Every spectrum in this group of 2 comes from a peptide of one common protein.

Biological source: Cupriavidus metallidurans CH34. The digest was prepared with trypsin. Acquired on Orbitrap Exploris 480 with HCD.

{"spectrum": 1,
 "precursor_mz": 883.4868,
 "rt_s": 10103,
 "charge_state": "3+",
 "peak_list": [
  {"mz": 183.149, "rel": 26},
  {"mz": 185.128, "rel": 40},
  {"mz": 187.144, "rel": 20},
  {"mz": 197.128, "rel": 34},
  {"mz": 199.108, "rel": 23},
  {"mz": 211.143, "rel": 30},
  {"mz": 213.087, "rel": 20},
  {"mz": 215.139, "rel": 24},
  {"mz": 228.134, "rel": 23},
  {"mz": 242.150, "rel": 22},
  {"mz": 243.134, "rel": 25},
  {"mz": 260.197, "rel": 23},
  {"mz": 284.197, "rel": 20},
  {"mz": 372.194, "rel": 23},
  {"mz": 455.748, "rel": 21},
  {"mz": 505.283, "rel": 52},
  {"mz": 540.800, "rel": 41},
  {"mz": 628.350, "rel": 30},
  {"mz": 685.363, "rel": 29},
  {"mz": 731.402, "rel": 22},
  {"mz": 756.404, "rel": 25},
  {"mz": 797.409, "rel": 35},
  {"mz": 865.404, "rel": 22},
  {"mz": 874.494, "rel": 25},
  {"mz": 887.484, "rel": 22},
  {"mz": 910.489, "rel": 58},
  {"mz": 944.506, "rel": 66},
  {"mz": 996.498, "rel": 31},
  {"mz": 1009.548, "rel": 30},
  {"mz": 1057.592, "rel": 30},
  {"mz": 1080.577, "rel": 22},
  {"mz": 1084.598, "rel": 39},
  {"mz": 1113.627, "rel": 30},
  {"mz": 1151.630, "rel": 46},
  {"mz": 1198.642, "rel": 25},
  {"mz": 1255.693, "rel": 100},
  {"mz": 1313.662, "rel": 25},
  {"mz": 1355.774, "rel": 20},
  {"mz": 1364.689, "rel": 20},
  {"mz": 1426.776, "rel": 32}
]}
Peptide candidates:
1. DPDKIVEIVAALEPTLGGVNLEDIK (99%)
Annotation: 260.197 is y2 | 731.402 is y6 | 887.484 is y8 | 944.506 is y9 | 1057.592 is y10 | 1255.693 is y12 | 628.350 is y12²⁺ | 213.087 is b2 | 797.409 is b7 | 910.489 is b8 | 455.748 is b8²⁺ | 1009.548 is b9 | 505.283 is b9²⁺ | 540.800 is b10²⁺ | 1151.630 is b11 | 185.128 is int(AL) | 187.144 is int(TL-CO) | 197.128 is int(TL-H2O) | 199.108 is int(PT) | 215.139 is int(TL) | 228.134 is int(NL) | 242.150 is int(VAA) | 243.134 is int(EI) | 284.197 is int(IVA)

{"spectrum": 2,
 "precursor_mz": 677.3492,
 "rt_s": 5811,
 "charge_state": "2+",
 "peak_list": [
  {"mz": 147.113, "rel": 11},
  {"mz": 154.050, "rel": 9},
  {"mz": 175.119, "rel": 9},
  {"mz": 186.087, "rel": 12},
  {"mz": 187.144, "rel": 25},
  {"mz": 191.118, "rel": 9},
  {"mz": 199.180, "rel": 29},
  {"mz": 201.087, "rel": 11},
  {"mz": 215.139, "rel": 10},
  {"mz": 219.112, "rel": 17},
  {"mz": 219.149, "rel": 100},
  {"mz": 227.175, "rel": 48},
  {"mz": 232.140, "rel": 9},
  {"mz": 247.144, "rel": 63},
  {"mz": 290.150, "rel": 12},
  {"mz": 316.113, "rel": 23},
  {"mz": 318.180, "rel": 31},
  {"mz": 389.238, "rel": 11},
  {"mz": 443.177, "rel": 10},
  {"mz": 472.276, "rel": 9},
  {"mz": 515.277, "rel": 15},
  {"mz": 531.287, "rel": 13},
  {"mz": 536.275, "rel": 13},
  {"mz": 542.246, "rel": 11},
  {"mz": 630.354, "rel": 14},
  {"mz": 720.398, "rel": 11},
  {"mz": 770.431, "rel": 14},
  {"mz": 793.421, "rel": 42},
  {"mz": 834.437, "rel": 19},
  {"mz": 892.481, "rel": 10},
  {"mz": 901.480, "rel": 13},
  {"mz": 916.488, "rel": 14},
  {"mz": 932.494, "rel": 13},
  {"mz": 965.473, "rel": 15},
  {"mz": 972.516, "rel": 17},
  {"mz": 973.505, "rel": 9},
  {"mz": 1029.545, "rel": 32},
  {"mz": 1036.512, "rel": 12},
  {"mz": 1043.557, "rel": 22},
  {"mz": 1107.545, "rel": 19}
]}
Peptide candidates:
1. VFAAMNALM(ox)LEK (99%)
Annotation: 147.113 is y1 | 389.238 is y3 | 536.275 is y4 | 720.398 is y6 | 834.437 is y7 | 1036.512 is y9 | 1107.545 is y10 | 247.144 is b2 | 318.180 is b3 | 472.276 is y4-CH4SO | 901.480 is y8-CH4SO | 972.516 is y9-CH4SO | 1043.557 is y10-CH4SO | 219.149 is a2 | 290.150 is int(FAA)
Likely co-fragmented peptide: AEDFVYVLGEGR, 2+, precursor 677.83. Ions: 175.119 is y1 | 201.087 is b2 | 232.140 is y2 | 316.113 is b3 | 531.287 is y5 | 630.354 is y6 | 793.421 is y7 | 892.481 is y8

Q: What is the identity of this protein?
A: NADP-dependent fused malic enzyme oxidoreductase phosphotransacetylase (maeB, Q1LQ12).

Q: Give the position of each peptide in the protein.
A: DPDKIVEIVAALEPTLGGVNLEDIK (131-155), VFAAMNALMLEK (594-605).

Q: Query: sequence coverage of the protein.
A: 5% coverage, from 37 of 773 residues.